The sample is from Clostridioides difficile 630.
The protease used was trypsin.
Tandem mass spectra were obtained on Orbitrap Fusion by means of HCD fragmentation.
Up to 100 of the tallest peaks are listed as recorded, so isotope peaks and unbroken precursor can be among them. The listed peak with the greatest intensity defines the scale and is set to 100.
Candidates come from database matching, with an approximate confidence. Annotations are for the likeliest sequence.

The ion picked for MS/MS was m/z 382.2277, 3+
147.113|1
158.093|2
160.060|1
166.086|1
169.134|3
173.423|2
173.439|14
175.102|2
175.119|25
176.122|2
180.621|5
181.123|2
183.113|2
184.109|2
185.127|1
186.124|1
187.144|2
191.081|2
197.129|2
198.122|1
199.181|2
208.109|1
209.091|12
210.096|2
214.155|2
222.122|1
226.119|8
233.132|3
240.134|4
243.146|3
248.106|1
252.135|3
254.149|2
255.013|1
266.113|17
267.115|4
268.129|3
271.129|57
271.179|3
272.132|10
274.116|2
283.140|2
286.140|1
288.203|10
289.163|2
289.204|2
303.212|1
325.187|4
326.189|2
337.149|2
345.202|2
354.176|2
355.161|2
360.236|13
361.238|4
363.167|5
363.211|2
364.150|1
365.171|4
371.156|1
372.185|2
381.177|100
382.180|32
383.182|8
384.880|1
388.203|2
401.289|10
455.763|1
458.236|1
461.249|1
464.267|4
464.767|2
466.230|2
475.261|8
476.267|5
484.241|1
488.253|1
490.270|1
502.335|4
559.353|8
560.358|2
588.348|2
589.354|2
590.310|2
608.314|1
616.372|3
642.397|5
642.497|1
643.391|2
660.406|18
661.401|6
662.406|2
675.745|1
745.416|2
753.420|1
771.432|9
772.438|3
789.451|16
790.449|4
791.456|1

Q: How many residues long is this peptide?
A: It contains 10 residues.

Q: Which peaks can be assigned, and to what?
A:
175.119  y1 +R
288.203  y2 +I
401.289  y3 +L
502.335  y4 +T
559.353  y5 +G
660.406  y6 +T
789.451  y7 +E
158.093  y1-NH3
271.179  y2-NH3
642.397  y6-H2O
771.432  y7-H2O
354.176  int(NKE-H2O)
372.185  int(NKE)
176.122  y1 M+1
289.204  y2 M+1
560.358  y5 M+1
772.438  y7-H2O M+1
790.449  y7 M+1
791.456  y7 M+2

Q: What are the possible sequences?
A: INKETGTLIR [confident]

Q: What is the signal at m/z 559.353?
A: The peak at m/z 559.353 comes from y5, that is, the last 5 residues (GTLIR), charge 1+.

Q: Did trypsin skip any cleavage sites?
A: Missed cleavage count: 1; located after K3.

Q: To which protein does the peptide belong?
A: Electron transfer flavoprotein small subunit (etfB2, Q18A02), residues 18 to 27; it is shared, with other genes numbering 1.

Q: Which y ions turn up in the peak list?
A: y1, y2, y3, y4, y5, y6 and y7.